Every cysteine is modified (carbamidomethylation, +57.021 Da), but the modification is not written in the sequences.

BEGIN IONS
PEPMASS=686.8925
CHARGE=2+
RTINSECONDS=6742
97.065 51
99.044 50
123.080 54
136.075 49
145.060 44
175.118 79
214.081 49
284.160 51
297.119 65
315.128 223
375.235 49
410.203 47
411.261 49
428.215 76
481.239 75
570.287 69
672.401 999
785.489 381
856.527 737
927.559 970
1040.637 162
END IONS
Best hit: SGSTLAALPSLLSR
Assignment confidence: 0.99
Formula: C59H105N17O20
Mass error: -1.3 ppm
From protein: Epidermal growth factor receptor substrate 15 (CHLRE_06g304800v5, A0A2K3DR92)
Organism: Chlamydomonas reinhardtii
Measured neutral mass: 1371.770 Da
Residues the ladder does not order: S1-G2, S3-T4, P9-L11, L12-S13
Matched peaks:
b2	145.06
y1	175.12
b3-18	214.08
b4-18	315.13
y3	375.24
internal LPSL	411.26
b5-18	428.22
b7-18	570.29
y6	672.40
y7	785.49
y8	856.53
y9	927.56
y10	1040.64

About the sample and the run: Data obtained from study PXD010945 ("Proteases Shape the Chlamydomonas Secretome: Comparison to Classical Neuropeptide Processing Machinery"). organism=Chlamydomonas reinhardtii. Sample details: material: soluble secretome of mating gametes; extract: SDS-PAGE gel slice, tryptic digest. Digestion was done with trypsin. The spectra were recorded on Orbitrap Fusion.